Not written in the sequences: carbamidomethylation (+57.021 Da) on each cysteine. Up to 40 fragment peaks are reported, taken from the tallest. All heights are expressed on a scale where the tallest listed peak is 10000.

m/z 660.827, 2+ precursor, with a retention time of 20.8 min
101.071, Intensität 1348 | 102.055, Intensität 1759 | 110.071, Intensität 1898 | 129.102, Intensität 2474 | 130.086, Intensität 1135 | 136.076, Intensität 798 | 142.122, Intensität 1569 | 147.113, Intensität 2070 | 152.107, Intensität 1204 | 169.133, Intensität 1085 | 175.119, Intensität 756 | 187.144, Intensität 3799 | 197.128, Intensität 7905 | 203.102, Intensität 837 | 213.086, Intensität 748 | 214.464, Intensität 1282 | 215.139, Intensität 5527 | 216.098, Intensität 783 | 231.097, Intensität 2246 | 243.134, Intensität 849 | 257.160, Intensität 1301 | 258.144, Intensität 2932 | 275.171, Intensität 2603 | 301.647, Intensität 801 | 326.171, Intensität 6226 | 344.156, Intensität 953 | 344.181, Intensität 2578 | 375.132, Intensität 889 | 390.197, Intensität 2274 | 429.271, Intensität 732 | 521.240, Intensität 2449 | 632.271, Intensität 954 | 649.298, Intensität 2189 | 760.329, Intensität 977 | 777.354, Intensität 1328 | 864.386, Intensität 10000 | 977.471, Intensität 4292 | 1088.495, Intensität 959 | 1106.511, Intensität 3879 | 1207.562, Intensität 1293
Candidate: LTEISQQMDQK [confident]
Modified residues: none; Chemical formula: C54H93N15O21S; Calculated monoisotopic mass: 1319.6391 Da; Cleavages seen: 10 of 10; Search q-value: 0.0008; Observed mass: 1319.639 Da; Residues the ladder does not order: none
Assignments: 864.386: y7 | 197.128: b2-H2O | 326.171: b3-H2O | 215.139: b2 | 977.471: y8 | 1106.511: y9 | 187.144: a2 | 258.144: y2-NH3 | 275.171: y2 | 344.181: b3 | 129.102: y1-H2O | 521.240: y4 | 390.197: y3 | 231.097: int. TE | 649.298: y5 | 147.113: y1 | 102.055: imm(E) | 101.071: imm(Q) | 777.354: y6 | 257.160: y2-H2O | 1207.562: y10 | 130.086: y1-NH3 | 760.329: y6-NH3 | 1088.495: y9-H2O | 632.271: y5-NH3 | 344.156: int. SQQ | 375.132: int. QMD | 243.134: int. EI | 203.102: int. TE-CO | 216.098: int. SQ | 213.086: int. TE-H2O

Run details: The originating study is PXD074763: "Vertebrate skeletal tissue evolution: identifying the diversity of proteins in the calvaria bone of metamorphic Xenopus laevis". The material is from Xenopus laevis. The study characterises the protein composition of calvaria (frontoparietal) bone from metamorphic Xenopus laevis tadpoles, to compare variation between sister proteins produced by gene duplication. Bone matrix proteins were extracted sequentially with guanidine (E1) and then EDTA (E2) and analysed by shotgun proteomics. Sample conditions: material: calvaria bone (frontoparietal); time: stage NF60 (metamorphic tadpole). Cleaved with trypsin. Fragment spectra were generated by HCD and measured on Q Exactive HF-X.